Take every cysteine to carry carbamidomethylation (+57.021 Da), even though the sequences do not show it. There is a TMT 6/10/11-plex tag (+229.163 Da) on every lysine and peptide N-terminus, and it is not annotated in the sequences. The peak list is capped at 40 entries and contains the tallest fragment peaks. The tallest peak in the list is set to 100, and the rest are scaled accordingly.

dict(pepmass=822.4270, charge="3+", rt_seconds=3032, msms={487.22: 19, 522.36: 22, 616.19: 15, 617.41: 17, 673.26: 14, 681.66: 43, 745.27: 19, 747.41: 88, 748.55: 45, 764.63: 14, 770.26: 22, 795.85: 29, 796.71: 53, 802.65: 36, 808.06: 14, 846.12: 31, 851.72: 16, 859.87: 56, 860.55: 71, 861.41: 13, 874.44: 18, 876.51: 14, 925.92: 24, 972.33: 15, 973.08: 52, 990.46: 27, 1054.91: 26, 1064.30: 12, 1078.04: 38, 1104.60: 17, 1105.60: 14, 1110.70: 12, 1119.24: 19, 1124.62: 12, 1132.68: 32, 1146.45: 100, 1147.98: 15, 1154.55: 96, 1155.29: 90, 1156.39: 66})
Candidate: QEEEETEQKEPQPLHR
Chance of being right: 0.99
PTMs: only the fixed ones | Elemental formula: C99[13C]8H171N27[15N]2O37 | Share of listed intensity explained: 52% | Cleavages seen: 11 of 15 | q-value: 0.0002 | From protein: Uncharacterized protein (PAPYR_4028, A0ABQ8UL78) | Organism: Paratrimastix pyriformis | Stretches of unproven order: T6-E7, Q8-K9, P11-Q12, P13-L14
What each peak is: 487.22 is b2 | 522.36 is y4 | 617.41 is y8++ or y13+++ | 681.66 is y9++ | 745.27 is b4 | 747.41 is y6 | 748.55 is y6 isotope | 764.63 is b15+++ | 795.85 is b9++ | 796.71 is y11++ | 859.87 is b10++ | 874.44 is b5 | 876.51 is y7 | 925.92 is y13++ | 972.33 is b12++ | 990.46 is y14++ | 1054.91 is y15++ | 1078.04 is b14++ | 1104.60 is b7 | 1105.60 is b7 isotope | 1146.45 is b15++

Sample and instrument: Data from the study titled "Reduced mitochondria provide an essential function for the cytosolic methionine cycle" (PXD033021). Organism of origin: Paratrimastix pyriformis. Sample conditions: material: cells; tmt channels: differential centrifugation subcellular fractions (LOPIT). Digestion was done with trypsin. Fragmentation by CID; spectra measured on Orbitrap Fusion. Expect fragment mass errors of up to 0.5 m/z.